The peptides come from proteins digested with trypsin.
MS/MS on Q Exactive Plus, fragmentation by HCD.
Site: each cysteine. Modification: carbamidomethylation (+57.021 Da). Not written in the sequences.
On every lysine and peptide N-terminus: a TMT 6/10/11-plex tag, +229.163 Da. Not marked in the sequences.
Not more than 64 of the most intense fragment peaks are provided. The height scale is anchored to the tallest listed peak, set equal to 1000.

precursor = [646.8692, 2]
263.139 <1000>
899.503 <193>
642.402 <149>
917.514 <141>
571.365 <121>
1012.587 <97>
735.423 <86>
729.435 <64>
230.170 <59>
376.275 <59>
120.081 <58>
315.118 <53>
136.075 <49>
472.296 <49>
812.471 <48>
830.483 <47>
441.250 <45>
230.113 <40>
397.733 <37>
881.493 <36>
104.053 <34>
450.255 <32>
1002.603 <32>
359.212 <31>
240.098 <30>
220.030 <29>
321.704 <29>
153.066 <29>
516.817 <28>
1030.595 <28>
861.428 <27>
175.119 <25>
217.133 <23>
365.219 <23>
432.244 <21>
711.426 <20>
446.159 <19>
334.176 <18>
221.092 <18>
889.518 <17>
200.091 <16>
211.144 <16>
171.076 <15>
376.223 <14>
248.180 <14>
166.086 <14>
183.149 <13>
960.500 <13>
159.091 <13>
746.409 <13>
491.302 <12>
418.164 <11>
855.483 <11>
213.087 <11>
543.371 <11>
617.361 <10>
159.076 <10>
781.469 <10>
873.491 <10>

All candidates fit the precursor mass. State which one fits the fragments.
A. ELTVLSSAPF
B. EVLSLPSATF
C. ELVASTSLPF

C, i.e. ELVASTSLPF.

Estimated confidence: 0.99
Fragment ions: F immonium (120.081), internal AS (159.076), y1 (166.086), internal LP-28 (183.149), internal LP (211.144), tag ion (230.170), y2 (263.139), b1 (359.212), y3 (376.223), b2 (472.296), a3 (543.371), b3 (571.365), b4 (642.402), b5-18 (711.426), b5 (729.435), b6-18 (812.471), b6 (830.483), a7 (889.518), b7-18 (899.503), b7 (917.514), a8 (1002.603), b8-18 (1012.587), b8 (1030.595)